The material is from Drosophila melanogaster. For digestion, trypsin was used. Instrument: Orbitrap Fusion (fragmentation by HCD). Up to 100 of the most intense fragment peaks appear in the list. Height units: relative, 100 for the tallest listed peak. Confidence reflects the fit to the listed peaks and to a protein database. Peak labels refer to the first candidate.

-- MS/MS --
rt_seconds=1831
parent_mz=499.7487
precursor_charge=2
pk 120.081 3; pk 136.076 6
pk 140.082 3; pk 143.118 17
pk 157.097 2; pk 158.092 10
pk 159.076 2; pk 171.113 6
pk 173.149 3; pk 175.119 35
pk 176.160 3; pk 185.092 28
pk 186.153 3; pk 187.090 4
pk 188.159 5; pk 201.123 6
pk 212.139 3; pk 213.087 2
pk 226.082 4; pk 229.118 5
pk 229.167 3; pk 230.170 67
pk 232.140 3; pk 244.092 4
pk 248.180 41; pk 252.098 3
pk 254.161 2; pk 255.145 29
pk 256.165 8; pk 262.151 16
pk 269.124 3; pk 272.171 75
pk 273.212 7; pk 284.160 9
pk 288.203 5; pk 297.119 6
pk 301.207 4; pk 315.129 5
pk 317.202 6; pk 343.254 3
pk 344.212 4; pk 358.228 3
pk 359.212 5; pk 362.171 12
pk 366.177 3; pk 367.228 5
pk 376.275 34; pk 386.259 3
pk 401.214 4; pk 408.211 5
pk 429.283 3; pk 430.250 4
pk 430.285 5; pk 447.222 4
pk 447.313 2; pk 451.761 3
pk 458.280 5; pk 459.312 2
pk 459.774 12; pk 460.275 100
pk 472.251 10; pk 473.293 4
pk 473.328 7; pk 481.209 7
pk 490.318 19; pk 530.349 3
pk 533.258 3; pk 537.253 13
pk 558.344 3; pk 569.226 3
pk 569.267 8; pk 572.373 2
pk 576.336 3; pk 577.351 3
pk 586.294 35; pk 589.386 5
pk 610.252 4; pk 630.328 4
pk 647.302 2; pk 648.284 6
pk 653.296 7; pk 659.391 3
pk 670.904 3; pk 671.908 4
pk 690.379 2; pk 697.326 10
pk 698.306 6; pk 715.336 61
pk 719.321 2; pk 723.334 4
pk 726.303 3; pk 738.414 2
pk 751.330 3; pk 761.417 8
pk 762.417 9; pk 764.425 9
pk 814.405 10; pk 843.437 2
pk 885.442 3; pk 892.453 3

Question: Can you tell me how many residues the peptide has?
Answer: 9 residues long.

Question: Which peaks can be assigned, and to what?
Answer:
175.12,y_1 +R
272.17,y_2 +P
401.21,y_3 +E
472.25,y_4 +A
586.29,y_5 +N
715.34,y_6 +E
814.41,y_7 +V
885.44,y_8 +A
185.09,b_2 +(+42.01)-AA
284.16,b_3 +V
158.09,y_1-NH3
254.16,y_2-H2O
255.15,y_2-NH3
569.27,y_5-NH3
697.33,y_6-H2O
698.31,y_6-NH3
157.10,a_2
256.17,a_3
297.12,internal ENA-H2O
315.13,internal ENA

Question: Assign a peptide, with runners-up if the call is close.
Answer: (+42.01)-AAVENAEPR
Confidence: 99%
Close rivals: none close

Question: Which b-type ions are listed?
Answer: b2 and b3.